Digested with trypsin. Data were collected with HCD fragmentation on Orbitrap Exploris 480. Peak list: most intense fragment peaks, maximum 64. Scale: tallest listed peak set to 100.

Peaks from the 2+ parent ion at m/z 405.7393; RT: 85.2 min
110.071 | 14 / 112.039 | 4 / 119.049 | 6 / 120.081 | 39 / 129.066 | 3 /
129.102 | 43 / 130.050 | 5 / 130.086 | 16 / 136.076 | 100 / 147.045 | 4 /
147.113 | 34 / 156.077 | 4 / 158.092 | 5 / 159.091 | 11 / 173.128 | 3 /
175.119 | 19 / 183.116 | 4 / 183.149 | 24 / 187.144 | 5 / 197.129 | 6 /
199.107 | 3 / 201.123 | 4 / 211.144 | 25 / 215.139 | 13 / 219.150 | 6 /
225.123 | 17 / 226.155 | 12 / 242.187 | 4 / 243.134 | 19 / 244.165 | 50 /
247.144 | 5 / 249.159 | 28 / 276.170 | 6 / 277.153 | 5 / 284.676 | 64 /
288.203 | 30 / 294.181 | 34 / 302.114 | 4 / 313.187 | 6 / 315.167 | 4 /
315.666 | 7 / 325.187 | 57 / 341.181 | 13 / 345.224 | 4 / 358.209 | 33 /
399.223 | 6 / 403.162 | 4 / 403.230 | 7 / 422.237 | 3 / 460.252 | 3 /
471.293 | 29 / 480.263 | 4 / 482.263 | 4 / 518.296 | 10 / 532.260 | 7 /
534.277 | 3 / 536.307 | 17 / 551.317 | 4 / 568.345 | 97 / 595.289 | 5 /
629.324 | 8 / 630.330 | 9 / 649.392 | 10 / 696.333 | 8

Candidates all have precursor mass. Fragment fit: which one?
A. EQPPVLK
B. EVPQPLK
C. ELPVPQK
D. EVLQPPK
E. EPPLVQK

The answer is ELPVPQK, option C.

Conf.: high
Peaks accounted for: 147.11 (y1+) | 471.29 (y4+) | 568.35 (y5+) | 284.68 (y5++) | 243.13 (b2+) | 536.31 (b5+) | 129.10 (y1-H2O+) | 130.09 (y1-NH3+) | 551.32 (y5-NH3+) | 225.12 (b2-H2O+) | 518.30 (b5-H2O+) | 215.14 (a2+) | 294.18 (internal PVP) | 325.19 (internal VPQ) | 422.24 (internal PVPQ)